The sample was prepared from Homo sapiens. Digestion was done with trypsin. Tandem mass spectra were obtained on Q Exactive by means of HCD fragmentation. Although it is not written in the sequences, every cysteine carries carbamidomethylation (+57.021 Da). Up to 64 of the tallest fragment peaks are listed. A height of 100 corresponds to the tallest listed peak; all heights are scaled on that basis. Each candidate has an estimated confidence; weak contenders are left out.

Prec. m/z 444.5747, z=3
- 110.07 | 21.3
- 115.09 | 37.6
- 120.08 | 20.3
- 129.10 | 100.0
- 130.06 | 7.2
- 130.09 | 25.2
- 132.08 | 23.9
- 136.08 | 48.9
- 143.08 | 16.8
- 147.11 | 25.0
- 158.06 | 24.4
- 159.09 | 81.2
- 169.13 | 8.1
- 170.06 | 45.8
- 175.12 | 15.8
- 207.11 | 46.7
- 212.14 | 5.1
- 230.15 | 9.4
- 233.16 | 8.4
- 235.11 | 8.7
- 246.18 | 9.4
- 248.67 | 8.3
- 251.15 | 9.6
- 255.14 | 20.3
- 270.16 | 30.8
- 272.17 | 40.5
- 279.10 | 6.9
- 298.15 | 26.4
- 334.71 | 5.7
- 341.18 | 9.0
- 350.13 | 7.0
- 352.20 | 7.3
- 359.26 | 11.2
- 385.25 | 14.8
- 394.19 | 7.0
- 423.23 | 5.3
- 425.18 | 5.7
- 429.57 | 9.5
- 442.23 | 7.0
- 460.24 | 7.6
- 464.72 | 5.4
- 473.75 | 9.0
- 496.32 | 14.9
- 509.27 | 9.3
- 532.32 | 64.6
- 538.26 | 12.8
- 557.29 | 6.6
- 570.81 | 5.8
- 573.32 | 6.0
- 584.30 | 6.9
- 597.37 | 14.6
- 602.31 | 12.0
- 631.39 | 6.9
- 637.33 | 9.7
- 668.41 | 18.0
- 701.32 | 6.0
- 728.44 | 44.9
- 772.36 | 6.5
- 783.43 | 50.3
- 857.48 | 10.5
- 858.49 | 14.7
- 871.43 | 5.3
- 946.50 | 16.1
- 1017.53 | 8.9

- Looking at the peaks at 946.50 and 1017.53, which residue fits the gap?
  It works out to 71.03, which fits alanine (A) (residue mass 71.04).

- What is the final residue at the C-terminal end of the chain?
  K = lysine.

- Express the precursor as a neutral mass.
  1330.702 Da, obtained as 3 × (m/z − 1.00728).

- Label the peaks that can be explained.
  m/z 147.11: y1
m/z 246.18: y2
m/z 359.26: y3
m/z 496.32: y4
m/z 248.67: y4^2
m/z 597.37: y5
m/z 668.41: y6
m/z 334.71: y6^2
m/z 783.43: y7
m/z 946.50: y8
m/z 473.75: y8^2
m/z 1017.53: y9
m/z 509.27: y9^2
m/z 573.32: y10^2
m/z 129.10: y1-H2O
m/z 130.09: y1-NH3
m/z 298.15: b2-NH3
m/z 584.30: b10-H2O^2
m/z 350.13: internal-AYD
m/z 352.20: internal-THL
m/z 423.23: internal-ATHL
m/z 425.18: internal-DATH
m/z 110.07: Imm-H
m/z 136.08: Imm-Y
m/z 159.09: Imm-W

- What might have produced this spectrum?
  WKAYDATHLVK (firm)

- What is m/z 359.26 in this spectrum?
  Identity of m/z 359.26: y3 - the last 3 residues (LVK), charge 1+.

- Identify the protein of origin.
  S-formylglutathione hydrolase (ESD, P10768), residues 199 to 209.